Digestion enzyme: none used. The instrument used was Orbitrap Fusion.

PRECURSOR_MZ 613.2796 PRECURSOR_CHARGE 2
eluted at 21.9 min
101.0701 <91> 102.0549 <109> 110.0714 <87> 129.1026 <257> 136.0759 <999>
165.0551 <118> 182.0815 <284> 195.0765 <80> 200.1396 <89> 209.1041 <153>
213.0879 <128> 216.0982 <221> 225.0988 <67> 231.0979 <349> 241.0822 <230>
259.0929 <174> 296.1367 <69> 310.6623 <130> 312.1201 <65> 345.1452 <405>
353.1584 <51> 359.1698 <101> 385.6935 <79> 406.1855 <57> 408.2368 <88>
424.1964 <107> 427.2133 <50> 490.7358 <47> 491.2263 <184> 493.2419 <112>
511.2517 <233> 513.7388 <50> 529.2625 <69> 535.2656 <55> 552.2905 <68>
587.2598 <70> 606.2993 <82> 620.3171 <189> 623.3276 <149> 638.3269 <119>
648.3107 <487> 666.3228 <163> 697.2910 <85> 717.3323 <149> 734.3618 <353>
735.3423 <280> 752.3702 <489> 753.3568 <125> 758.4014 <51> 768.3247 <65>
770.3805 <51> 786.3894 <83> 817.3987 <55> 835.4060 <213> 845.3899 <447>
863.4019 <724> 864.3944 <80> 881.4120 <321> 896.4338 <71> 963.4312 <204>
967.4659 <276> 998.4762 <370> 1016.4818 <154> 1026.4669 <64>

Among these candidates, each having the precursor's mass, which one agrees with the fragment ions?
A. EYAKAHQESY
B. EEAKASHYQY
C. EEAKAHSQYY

The answer is C.

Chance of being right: 0.99
Identified fragments:
- immonium Q, 101.0701
- a1, 102.0549
- immonium H, 110.0714
- immonium Y, 136.0759
- y1, 182.0815
- int(AK), 200.1396
- int(AH), 209.1041
- int(SQ), 216.0982
- int(HS), 225.0988
- a2, 231.0979
- b2-H2O, 241.0822
- b2, 259.0929
- int(AHS), 296.1367
- b3-H2O, 312.1201
- y2, 345.1452
- int(HSQ), 353.1584
- int(AKAH), 408.2368
- int(AHSQ), 424.1964
- b5-H2O, 511.2517
- b9-H2O++, 513.7388
- b5, 529.2625
- a6, 638.3269
- b6-H2O, 648.3107
- b6, 666.3228
- y5, 697.2910
- b7-H2O, 735.3423
- b7, 753.3568
- b8-H2O, 863.4019
- b8-NH3, 864.3944
- b8, 881.4120
- y7, 896.4338
- y8, 967.4659
- b9-H2O, 1026.4669